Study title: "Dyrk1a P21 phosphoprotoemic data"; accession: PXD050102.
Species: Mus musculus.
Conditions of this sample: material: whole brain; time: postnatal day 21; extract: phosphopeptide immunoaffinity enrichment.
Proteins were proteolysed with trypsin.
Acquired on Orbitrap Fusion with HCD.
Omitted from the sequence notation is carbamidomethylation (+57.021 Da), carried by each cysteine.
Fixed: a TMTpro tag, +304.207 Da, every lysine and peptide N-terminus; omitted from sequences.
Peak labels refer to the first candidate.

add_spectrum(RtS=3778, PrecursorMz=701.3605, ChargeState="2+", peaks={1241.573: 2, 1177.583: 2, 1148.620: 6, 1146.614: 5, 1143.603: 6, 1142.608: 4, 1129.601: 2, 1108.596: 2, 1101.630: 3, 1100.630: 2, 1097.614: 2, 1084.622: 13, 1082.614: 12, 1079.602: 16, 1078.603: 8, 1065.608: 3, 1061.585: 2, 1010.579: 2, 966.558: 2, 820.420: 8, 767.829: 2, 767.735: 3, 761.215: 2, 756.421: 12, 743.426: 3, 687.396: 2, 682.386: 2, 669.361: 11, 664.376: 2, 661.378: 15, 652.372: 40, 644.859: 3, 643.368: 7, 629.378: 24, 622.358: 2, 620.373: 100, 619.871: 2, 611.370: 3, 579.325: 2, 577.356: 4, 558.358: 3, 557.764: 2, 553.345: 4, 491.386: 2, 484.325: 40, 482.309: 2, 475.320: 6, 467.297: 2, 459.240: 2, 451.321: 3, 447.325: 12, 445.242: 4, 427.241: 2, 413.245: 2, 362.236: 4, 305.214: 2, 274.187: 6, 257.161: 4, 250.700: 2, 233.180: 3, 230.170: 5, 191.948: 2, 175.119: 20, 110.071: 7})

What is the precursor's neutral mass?
1400.706 Da, found by subtracting 1.00728 from the m/z and multiplying the difference by 2.

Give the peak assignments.
175.119 [y1], 274.187 [y2], 484.325 [y4], 362.236 [b1], 475.320 [b2], 622.358 [b3], 257.161 [y2-NH3], 467.297 [y4-NH3], 553.345 [y5-H3PO4], 682.386 [y6-H3PO4], 558.358 [b3-CH4SO], 687.396 [b4-CH4SO], 820.420 [b5-H3PO4], 447.325 [a2], 652.372 [p-H3PO4(2+)], 669.361 [p-CH4SO(2+)], 305.214 [tag ion]

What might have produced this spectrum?
GIM[Oxidation]ES[Phospho]PIVR
Assignment confidence: high

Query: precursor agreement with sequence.
Using the theoretical m/z of 701.3602, one obtains an error of +0.4 ppm.

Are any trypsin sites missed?
Count: 0.

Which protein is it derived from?
MAGUK p55 subfamily member 2 (Mpp2, Q9WV34), residues 38 to 46.